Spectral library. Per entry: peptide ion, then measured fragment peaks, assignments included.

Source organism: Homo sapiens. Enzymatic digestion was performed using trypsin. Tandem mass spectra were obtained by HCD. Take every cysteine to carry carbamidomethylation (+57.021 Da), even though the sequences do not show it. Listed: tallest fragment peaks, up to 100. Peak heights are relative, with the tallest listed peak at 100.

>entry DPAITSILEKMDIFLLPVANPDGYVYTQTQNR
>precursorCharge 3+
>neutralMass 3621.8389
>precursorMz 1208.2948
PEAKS
1441.677, int 100 = y12
910.443, int 72 = y7
911.946, int 58 = y16 2+
284.126, int 54 = b3
787.916, int 47 = b14 2+
382.211, int 44 = internal-PVAN
1229.600, int 40 = y10
714.380, int 40 = b13 2+
721.342, int 39 = y12 2+
747.377, int 39 = y6
1009.509, int 37 = y8
397.210, int 34 = b4
844.455, int 32 = b15 2+
680.366, int 30 = b7-H2O
169.135, int 26 = internal-PV-CO
197.130, int 25 = internal-PV
657.838, int 25 = b12 2+
268.167, int 24 = internal-PVA
1822.894, int 23 = y16
1314.683, int 22 = b12
1555.717, int 22 = y13
1823.855, int 21
518.272, int 21 = y4
811.461, int 19 = b8
990.531, int 19
1427.749, int 19 = b13
646.333, int 17 = y5
748.398, int 17
120.082, int 17 = immonium F
877.458, int 15
1199.642, int 14 = b11
698.378, int 14 = b7
498.259, int 14 = b5
213.089, int 13 = b2
1344.634, int 13 = y11
1172.580, int 13 = y9
940.508, int 12 = b9
731.378, int 12
1291.708, int 11
968.492, int 11 = y17 2+
1626.760, int 11 = y14
1103.623, int 11
567.280, int 10 = b6-H2O
1423.677, int 10 = y12-H2O
1031.570, int 10
369.214, int 6 = a4
261.161, int 6 = internal-IF
1178.612, int 6
1574.809, int 5 = b14
169.099, int 5 = internal-PA
532.245, int 5 = internal-PDGYV
1328.595, int 5
3207.804, int 5
861.497, int 5
1800.975, int 4 = b16
433.177, int 4 = internal-PDGY
1824.894, int 4
594.299, int 4
354.215, int 4
3666.094, int 4
376.190, int 4 = internal-DIF
903.430, int 4 = y16-NH3 2+
1068.586, int 4 = b10
918.467, int 4
585.296, int 4 = b6
778.905, int 4 = b14-H2O 2+
712.836, int 4 = y12-NH3 2+
730.379, int 4
835.450, int 4 = b15-H2O 2+
211.146, int 4 = internal-LP
635.330, int 4
417.224, int 4 = y3
470.263, int 4 = a5
383.223, int 3
700.383, int 3
495.297, int 3
489.276, int 3 = internal-DIFL
734.651, int 3
549.271, int 3
175.120, int 3 = y1
212.104, int 3 = internal-NP
617.300, int 3
282.182, int 3 = internal-PAI
544.301, int 3
201.124, int 3 = internal-SI
709.369, int 3
409.207, int 3
374.243, int 3
289.160, int 3 = y2
354.054, int 2
129.104, int 2
199.183, int 2
268.143, int 2
185.093, int 2 = a2
183.151, int 2 = internal-LP-CO
143.100, int 2
135.810, int 2
114.216, int 2
155.282, int 2
END
Assignment confidence: high, 99%